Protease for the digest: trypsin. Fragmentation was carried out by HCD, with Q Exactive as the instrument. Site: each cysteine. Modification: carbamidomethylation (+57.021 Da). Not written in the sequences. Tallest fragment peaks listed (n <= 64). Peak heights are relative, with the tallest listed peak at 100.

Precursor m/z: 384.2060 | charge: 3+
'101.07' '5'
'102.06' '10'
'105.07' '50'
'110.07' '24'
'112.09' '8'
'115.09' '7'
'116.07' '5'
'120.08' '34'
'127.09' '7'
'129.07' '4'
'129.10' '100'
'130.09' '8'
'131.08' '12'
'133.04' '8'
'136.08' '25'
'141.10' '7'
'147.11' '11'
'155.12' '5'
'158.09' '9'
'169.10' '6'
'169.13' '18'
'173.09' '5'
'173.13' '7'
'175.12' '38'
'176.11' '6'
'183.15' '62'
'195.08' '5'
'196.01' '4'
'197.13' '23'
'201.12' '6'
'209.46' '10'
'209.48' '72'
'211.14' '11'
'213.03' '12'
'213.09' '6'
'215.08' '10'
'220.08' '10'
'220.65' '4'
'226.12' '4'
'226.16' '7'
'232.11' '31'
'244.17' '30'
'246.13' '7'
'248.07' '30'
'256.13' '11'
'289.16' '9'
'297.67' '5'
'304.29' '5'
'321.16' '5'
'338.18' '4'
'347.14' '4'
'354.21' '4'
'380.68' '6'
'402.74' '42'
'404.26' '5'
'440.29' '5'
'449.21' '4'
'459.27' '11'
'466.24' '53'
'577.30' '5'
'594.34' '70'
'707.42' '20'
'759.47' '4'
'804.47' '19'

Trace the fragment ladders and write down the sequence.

The precursor sits at m/z 384.2060 with charge 3+, so the neutral mass is 1149.596 Da.

y ladder, starting at 19.018 for water plus a proton, read from the C-terminus:
y1 175.12: +156.10 = R
y2 338.18: +163.06 = Y
y 466.24: +128.06 = a gap consistent with Q, or A + G
y 594.34: +128.10 = K
y 707.42: +113.08 = L/I
y 804.47: +97.05 = P
What is left from the last y ion to MH+: 346.13 = a gap, left open

b fragments, read from the N-terminus, starting with one proton (1.007):
b2 248.07: +247.06 = a gap consistent with C(+57.02) + S
b3 347.14: +99.07 = V

These steps get as far as [247.06]VPLK[128.06]YR, leaving the gaps open. Any L could be I.

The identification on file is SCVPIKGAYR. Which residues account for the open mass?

The gap of 247.06 is SC(+57.02), calculated 247.063.
The gap of 128.06 is GA, calculated 128.059.
Whole peptide: calculated 1149.596 Da, measured 1149.596.

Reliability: firm, 99%
Peaks accounted for:
175.12,y1 +R
338.18,y2 +Y
466.24,y4 +GA
594.34,y5 +K
297.67,y5++
707.42,y6 +I
354.21,y6++
804.47,y7 +P
402.74,y7++
248.07,b2 +SC
347.14,b3 +V
158.09,y1-NH3
321.16,y2-NH3
449.21,y4-NH3
577.30,y5-NH3
289.16,y5-NH3++
220.08,a2
112.09,imm(R-NH3)
133.04,imm(C(cam))
136.08,imm(Y)